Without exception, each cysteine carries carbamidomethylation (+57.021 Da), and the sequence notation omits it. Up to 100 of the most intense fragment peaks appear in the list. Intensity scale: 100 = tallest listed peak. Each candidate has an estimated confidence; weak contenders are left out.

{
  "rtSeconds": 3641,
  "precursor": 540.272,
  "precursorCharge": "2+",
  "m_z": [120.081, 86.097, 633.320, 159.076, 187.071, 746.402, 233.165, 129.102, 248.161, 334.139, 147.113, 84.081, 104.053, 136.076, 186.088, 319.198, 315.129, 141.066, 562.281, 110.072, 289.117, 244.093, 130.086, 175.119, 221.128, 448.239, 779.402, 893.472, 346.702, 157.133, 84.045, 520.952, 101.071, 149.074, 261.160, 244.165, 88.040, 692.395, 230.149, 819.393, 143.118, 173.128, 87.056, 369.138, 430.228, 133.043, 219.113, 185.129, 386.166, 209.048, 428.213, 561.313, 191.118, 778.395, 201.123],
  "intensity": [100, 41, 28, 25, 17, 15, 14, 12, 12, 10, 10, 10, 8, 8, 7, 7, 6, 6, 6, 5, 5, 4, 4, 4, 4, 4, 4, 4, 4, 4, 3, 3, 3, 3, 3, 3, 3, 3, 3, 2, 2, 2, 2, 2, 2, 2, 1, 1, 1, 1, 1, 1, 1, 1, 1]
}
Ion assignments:
y1 147.113
y2 248.161
y3 319.198
y4 448.239
y5 562.281
y6 633.320
y7 746.402
y8 893.472
b2 187.071
b3 334.139
y1-H2O 129.102
y1-NH3 130.086
y2-H2O 230.149
y4-H2O 430.228
a1 88.040
a2 159.076
int LA-CO 157.133
int LA 185.129
int AN 186.088
int AF-CO 191.118
int AF 219.113
int FL-CO 233.165
int NE 244.093
int FL 261.160
int ANE 315.129
int ANEA 386.166
int LANE 428.213
E-H2O immonium 84.045
K-NH3 immonium 84.081
L/I immonium 86.097
N immonium 87.056
F immonium 120.081
Proposed peptides: {"DAFLANEATK": "99%"}
Chemical formula: C47H74N12O17 | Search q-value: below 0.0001 | Observed mass: 1078.529 Da

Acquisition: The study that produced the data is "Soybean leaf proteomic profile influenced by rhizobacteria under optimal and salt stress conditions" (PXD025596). Sample source (organism): Glycine max. Recorded for this sample: material: leaf; setting: growth chamber, vermiculite; time: 28 days after planting. Enzymatic digestion was performed using trypsin. The measurements were made on Q Exactive HF.